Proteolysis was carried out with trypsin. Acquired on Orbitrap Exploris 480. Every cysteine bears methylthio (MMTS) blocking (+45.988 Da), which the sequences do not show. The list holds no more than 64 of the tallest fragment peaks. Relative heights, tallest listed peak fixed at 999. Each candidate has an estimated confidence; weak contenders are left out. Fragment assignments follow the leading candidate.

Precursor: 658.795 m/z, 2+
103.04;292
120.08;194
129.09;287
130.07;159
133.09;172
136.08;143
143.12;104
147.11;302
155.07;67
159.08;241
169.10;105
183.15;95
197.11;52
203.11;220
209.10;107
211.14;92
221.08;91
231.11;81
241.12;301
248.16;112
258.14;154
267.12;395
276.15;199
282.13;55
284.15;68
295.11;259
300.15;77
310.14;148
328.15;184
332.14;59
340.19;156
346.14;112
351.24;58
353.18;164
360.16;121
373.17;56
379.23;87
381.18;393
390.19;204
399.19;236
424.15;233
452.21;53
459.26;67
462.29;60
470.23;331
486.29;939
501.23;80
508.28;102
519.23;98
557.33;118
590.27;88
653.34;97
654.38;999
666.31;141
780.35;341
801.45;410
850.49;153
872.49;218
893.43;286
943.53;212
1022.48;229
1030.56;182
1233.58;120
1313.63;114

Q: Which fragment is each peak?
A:
120.08,imm(F)
231.11,b2-64
258.14,y2-18
267.12,a2
276.15,y2
295.11,b2
373.17,y3-17
390.19,y3
424.15,b3
501.23,y4-18
666.31,y5
780.35,y6
893.43,y7
1022.48,y8

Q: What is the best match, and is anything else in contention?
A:
1) M(+15.99)FEINFENEK: 0.99